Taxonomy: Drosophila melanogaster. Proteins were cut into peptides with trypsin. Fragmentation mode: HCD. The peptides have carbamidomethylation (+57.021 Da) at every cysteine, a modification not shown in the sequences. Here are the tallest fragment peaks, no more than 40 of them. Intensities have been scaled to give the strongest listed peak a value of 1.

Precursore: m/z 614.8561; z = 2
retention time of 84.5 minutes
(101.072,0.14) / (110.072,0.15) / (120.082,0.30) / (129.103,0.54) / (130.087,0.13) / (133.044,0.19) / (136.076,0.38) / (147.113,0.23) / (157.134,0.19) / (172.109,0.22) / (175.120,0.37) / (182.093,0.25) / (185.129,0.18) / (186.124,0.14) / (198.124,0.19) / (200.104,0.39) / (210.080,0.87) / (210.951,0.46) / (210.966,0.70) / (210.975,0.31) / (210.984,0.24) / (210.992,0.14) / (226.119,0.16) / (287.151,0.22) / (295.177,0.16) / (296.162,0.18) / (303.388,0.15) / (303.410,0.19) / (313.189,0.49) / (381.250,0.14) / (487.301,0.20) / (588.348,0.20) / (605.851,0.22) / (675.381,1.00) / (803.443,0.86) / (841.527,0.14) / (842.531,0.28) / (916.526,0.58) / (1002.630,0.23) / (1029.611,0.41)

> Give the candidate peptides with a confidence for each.
QALLQSTGALAR
Certainty: 0.99

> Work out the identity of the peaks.
a1 (101.072), internal-AL-CO (157.134), a2 (172.109), y1 (175.120), b2-H2O (182.093), internal-AL (185.129), b2 (200.104), b3-H2O (295.177), b3-NH3 (296.162), b3 (313.189), y5 (487.301), y6 (588.348), parent-H2O²⁺ (605.851), y7 (675.381), y8 (803.443), y9 (916.526), y10 (1029.611)

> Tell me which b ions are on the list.
b2 and b3.

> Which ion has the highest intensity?
That's y7 at m/z 675.381, in other words the last 7 residues (STGALAR), charge 1+.